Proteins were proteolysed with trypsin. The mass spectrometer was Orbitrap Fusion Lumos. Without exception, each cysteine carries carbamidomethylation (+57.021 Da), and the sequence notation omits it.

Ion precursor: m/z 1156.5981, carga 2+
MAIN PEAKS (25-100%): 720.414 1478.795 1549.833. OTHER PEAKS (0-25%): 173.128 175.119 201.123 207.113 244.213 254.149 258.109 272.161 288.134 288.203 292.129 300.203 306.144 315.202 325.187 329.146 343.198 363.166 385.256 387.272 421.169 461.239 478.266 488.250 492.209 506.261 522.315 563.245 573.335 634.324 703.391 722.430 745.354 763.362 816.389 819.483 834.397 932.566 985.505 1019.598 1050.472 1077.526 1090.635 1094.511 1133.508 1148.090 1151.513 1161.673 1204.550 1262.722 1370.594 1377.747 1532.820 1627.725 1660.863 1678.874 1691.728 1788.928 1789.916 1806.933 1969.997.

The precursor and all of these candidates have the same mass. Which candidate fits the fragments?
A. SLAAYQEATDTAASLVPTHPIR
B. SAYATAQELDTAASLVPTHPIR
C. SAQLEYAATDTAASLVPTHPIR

Chosen: A (SLAAYQEATDTAASLVPTHPIR). Matches among the b and y ions: 27 for A, 14 for B and 18 for C.

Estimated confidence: high
Assignments: a2 at 173.128, y1 at 175.119, b2 at 201.123, b3-18 at 254.149, int QE at 258.109, b3 at 272.161, y2 at 288.203, int YQ at 292.129, int AAY at 306.144, a4 at 315.202, b4-18 at 325.187, int QEA at 329.146, b4 at 343.198, int AYQ at 363.166, y3 at 385.256, int YQE at 421.169, a5 at 478.266, b5-18 at 488.250, int AYQE at 492.209, b5 at 506.261, y4 at 522.315, b6 at 634.324, y6-17 at 703.391, y6 at 720.414, b7-18 at 745.354, b7 at 763.362, b8-18 at 816.389, y7 at 819.483, b8 at 834.397, y8 at 932.566, y18^2 at 985.505, y9 at 1019.598, b10 at 1050.472, y10 at 1090.635, b11-18 at 1133.508, precursor-17^2 at 1148.090, b11 at 1151.513, y11 at 1161.673, b12-18 at 1204.550, y12 at 1262.722, y13 at 1377.747, y14 at 1478.795, y15 at 1549.833, y16-18 at 1660.863, y16 at 1678.874, y17-18 at 1788.928, y17-17 at 1789.916, y17 at 1806.933, y18 at 1969.997